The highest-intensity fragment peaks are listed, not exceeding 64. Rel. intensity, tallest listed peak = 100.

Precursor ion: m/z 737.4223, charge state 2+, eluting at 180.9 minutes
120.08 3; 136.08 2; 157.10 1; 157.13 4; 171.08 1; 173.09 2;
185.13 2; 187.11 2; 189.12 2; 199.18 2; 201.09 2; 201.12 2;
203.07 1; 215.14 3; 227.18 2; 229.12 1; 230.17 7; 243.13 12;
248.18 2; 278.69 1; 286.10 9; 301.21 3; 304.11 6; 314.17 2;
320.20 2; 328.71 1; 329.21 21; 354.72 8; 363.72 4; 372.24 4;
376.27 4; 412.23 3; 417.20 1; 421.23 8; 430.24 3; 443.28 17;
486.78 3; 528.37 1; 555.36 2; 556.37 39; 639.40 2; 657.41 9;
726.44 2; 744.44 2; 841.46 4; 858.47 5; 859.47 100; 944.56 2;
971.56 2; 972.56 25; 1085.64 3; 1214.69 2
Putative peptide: (tmt)-AAAITSDILEALG
Conf.: 0.99
Modifications: a TMT 6/10/11-plex tag on the N-terminus
Elemental formula: C62[13C]4H113N14[15N]O22
Error: +0.8 ppm
Matched intensity: 77%
Cleavages seen: 11 of 12
Protein's organism: Homo sapiens
Observed mass: 1472.830 Da
Residues the ladder does not order: L12-G13
Peaks accounted for: y2 = 189.12, b1 = 301.21, b2 = 372.24, b3 = 443.28, b4 = 556.37, b5 = 657.41, b6 = 744.44, b7 = 859.47, b8 = 972.56, b9 = 1085.64, b10 = 1214.69, b5-18 = 639.40, b7-18 = 841.46, a4 = 528.37, a8 = 944.56, internal AI-28 = 157.13, internal EA-28 = 173.09, internal AI = 185.13, internal IL-28 = 199.18, internal EA = 201.09, internal DI-28 = 201.12, internal SD = 203.07, internal IT = 215.14, internal IL = 227.18, internal DI = 229.12, internal LE = 243.13, internal TSD-18 = 286.10, internal TSD = 304.11, internal LEA = 314.17, internal ITSD = 417.20, cleaved tag = 230.17

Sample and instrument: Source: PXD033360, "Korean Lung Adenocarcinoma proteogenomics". Source organism: Homo sapiens. Experimental condition: material: lung tissue; clinical group: never-smoker lung adenocarcinoma without EGFR or ALK alteration; extract: tryptic peptides, high-pH reversed-phase fraction, global proteome; fraction: 19. The protease used was trypsin. Which instrument and fragmentation? Q Exactive and HCD.